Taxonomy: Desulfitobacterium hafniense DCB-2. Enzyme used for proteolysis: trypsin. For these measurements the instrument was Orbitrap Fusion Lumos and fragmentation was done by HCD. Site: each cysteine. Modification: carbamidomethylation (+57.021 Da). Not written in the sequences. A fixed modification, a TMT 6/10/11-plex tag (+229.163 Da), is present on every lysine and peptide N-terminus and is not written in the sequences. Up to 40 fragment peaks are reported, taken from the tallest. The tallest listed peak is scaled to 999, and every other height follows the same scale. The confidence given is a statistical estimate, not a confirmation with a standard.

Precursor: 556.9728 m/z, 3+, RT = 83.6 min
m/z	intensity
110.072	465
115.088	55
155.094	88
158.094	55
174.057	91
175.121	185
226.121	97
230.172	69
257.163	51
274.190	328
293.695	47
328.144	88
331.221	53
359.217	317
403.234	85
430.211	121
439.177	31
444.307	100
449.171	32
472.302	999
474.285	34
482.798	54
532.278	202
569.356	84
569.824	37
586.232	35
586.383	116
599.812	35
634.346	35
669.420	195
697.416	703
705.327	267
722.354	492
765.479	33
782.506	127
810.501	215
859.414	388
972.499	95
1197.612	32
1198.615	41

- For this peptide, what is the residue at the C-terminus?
  Arginine, R.

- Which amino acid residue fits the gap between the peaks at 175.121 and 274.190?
  Gap: 99.069 | Match: valine (V) | Residue mass: 99.068

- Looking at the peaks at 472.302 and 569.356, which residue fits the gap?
  Gap 97.054: proline (P), residue mass 97.053.

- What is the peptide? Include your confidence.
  {"ELPQIHW[Trp->Kynurenin]EEVR": "high, 90%"}

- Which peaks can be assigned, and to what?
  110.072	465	H immonium
115.088	55	?
155.094	88	?
158.094	55	y1-NH3
174.057	91	?
175.121	185	y1
226.121	97	int PQ
230.172	69	cleaved tag
257.163	51	y2-NH3
274.190	328	y2
293.695	47	?
328.144	88	int HW[Trp->Kynurenin]
331.221	53	a1
359.217	317	b1
403.234	85	y3
430.211	121	y6++
439.177	31	?
444.307	100	a2
449.171	32	int W[Trp->Kynurenin]EE
472.302	999	b2
474.285	34	b6++
482.798	54	?
532.278	202	y4
569.356	84	b3
569.824	37	?
586.232	35	int HW[Trp->Kynurenin]EE
586.383	116	?
599.812	35	?
634.346	35	?
669.420	195	a4
697.416	703	b4
705.327	267	y5-NH3
722.354	492	y5
765.479	33	?
782.506	127	a5
810.501	215	b5
859.414	388	y6
972.499	95	y7
1197.612	32	y9
1198.615	41	y9 iso1

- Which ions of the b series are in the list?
  b1, b2, b3, b4, b5 and b6.

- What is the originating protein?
  Threonine synthase (Dhaf_3053, B8G015), residues 34 to 44.